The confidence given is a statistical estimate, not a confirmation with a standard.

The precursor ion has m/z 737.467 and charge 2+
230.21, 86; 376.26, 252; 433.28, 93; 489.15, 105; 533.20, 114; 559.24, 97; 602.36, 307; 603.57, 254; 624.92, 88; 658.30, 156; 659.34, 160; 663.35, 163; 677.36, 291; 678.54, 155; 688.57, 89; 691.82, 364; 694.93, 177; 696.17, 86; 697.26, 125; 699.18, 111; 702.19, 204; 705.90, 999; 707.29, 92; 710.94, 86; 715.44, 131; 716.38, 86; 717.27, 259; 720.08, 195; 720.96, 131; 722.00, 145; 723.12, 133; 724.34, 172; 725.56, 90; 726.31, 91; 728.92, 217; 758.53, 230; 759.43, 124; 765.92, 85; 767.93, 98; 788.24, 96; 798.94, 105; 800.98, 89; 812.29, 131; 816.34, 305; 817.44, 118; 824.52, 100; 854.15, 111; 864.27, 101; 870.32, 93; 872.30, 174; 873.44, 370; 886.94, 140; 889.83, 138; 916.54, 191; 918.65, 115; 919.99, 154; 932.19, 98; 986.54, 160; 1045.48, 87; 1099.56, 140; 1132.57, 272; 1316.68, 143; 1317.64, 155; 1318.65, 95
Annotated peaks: 376.26 (y1+ +K[+229.1629]) | 489.15 (y2+ +L) | 602.36 (y3+ +L) | 717.27 (y4+ +D) | 816.34 (y5+ +V) | 559.24 (b3+ +[+229.1629]-ISE) | 658.30 (b4+ +V) | 872.30 (b6+ +VD) | 817.44 (y5+ 13C)
Peptide candidates:
- [+229.1629]-ISEVVDLLK[+229.1629] - 0.98
Formula: C62[13C]8H122N12[15N]2O19
Share of listed intensity explained: 17%
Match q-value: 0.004
Precursor neutral mass: 1472.919 Da

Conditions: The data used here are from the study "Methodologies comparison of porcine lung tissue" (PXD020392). The specimen is from Sus scrofa domesticus. Recorded for this sample: material: lung tissue; tmt mix: control and hydrogen sulfide inhalation lung samples; fraction: fraction 4. Digestion was done with trypsin. Acquisition: CID on Orbitrap Fusion Lumos. Fragment tolerance: 0.5 m/z.